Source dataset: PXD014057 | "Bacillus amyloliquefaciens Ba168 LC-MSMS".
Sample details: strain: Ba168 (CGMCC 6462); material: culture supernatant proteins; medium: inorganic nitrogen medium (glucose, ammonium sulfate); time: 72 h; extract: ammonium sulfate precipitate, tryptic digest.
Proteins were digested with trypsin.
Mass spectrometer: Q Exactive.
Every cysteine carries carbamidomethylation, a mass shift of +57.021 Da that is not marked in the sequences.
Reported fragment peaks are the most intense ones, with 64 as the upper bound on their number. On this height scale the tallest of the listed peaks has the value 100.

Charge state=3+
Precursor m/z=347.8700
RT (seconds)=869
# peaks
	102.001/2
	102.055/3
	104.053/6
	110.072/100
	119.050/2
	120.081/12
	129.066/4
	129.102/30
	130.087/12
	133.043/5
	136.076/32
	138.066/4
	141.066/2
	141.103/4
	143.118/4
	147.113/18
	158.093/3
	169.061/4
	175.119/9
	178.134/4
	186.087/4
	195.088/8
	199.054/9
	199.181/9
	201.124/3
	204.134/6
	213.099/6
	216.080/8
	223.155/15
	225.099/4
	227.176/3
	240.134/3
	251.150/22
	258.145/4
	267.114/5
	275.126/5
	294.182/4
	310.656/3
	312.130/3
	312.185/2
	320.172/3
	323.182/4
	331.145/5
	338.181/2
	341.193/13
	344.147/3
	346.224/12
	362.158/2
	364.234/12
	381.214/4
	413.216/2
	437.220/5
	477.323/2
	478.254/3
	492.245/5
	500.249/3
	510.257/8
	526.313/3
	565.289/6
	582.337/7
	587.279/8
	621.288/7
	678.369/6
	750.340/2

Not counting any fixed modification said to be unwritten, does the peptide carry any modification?
No, none.

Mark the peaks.
y1 = 147.113 | y2 = 204.134 | y3 = 341.193 | y4 = 478.254 | y5 = 565.289 | y6 = 678.369 | b2 = 251.150 | b3 = 364.234 | b4 = 477.323 | y1-H2O = 129.102 | y1-NH3 = 130.087 | y3-H2O = 323.182 | b3-H2O = 346.224 | a2 = 223.155 | int. HG = 195.088 | int. LI-CO = 199.181 | int. LS = 201.124 | int. SH = 225.099 | int. LI = 227.176 | int. HH = 275.126 | int. LSH-H2O = 320.172 | int. LSH = 338.181 | int. SHH-H2O = 344.147 | int. SHH = 362.158 | imm. H = 110.072

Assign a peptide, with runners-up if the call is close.
- HLILSHHGK: confident, 99%

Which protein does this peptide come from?
3'-5' exoribonuclease YhaM (yhaM, A0AAP7NA00), residues 245 to 253.